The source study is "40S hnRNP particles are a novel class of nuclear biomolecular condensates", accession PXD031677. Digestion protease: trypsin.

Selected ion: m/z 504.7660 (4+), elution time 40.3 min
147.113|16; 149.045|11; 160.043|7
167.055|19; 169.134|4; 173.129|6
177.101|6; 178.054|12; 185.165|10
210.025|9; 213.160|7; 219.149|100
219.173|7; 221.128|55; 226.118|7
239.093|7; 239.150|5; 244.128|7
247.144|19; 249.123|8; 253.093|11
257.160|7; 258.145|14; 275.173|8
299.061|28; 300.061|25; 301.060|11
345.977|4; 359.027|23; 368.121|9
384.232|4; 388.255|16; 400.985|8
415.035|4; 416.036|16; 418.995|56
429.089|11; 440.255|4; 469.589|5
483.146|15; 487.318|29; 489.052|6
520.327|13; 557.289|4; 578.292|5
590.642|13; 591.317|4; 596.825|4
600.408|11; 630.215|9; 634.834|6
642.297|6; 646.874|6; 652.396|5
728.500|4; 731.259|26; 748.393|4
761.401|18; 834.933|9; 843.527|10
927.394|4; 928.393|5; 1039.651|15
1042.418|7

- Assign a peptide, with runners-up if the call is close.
  FVTFDDHDPVDKIVLQK
Assignment confidence: near certain

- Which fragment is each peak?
  219.15 -> a2, 487.32 -> y4, 247.14 -> b2, 761.40 -> y13++, 388.26 -> y3, 147.11 -> y1, 483.15 -> int. DDHD, 1039.65 -> y9, 258.15 -> y2-NH3, 590.64 -> y15+++, 520.33 -> y9++, 600.41 -> y5, 843.53 -> y7, 368.12 -> int. DDH, 834.93 -> y14++, 275.17 -> y2, 257.16 -> y2-H2O, 469.59 -> y12+++, 728.50 -> y6

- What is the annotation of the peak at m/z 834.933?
  The annotation at m/z 834.933 is y14++, which stands for the last 14 residues (FDDHDPVDKIVLQK), charge 2+.

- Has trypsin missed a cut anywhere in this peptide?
  1 found, after K12.